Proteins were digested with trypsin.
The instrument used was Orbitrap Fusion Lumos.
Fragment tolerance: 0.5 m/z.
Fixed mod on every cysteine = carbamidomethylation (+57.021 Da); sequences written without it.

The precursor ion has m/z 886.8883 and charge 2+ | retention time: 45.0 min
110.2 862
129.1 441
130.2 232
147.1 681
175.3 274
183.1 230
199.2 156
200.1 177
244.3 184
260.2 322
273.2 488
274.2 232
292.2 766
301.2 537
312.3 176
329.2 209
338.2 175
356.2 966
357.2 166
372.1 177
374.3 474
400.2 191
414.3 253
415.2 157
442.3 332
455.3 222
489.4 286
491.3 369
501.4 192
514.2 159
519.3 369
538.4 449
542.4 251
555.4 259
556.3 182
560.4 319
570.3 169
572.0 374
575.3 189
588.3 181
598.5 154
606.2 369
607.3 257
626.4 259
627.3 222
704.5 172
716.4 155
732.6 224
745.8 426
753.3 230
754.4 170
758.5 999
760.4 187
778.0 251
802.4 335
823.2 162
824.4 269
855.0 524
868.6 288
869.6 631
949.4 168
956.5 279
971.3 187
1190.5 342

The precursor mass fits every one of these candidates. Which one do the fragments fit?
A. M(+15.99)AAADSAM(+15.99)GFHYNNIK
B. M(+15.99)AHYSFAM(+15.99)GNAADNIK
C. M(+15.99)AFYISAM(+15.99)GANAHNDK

B - M(+15.99)AHYSFAM(+15.99)GNAADNIK.

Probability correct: 0.99
Matched peaks:
- 110.2: imm(H)
- 129.1: y1-H2O+
- 147.1: y1+
- 260.2: y2+
- 338.2: b3-H2O+
- 356.2: b3+
- 374.3: y3+
- 489.4: y4+
- 519.3: b4+
- 542.4: y5-H2O+
- 560.4: y5+
- 588.3: b5-H2O+
- 606.2: b5+
- 753.3: b6+
- 778.0: y14++
- 802.4: y8+
- 824.4: b7+
- 949.4: y9+
- 971.3: b8+